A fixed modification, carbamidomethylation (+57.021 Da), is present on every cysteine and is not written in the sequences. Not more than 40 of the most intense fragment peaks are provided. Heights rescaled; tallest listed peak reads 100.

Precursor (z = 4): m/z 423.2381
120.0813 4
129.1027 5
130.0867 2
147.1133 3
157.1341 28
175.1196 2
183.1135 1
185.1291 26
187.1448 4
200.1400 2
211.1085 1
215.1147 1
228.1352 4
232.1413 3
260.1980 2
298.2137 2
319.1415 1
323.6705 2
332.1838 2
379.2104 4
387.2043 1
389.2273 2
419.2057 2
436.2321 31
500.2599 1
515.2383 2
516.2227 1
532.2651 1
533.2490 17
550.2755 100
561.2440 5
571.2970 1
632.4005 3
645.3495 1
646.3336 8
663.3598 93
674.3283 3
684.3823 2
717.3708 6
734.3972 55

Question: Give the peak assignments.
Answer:
147.11  y1
260.20  y2
187.14  y3 2+
550.28  b4
663.36  b5
332.18  b5 2+
734.40  b6
129.10  y1-H2O
130.09  y1-NH3
532.27  b4-H2O
533.25  b4-NH3
645.35  b5-H2O
646.33  b5-NH3
323.67  b5-NH3 2+
717.37  b6-NH3
157.13  int IA-CO
185.13  int IA
200.14  int AK
298.21  int IIA

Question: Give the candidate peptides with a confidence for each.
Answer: T[Phospho]RVIIAKIVY[Phospho]LIK
Confidence: 85%
Other contenders: none of these [15%]

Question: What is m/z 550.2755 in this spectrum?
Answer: m/z 550.2755 is labelled b4, which refers to the first 4 residues (TRVI), charge 1+.

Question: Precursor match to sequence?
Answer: Calculated m/z 423.2422 implies an error of -9.6 ppm.

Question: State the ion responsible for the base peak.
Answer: That's b4 at m/z 550.2755, in other words the first 4 residues (TRVI), charge 1+.

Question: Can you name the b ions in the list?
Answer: b4, b5 and b6.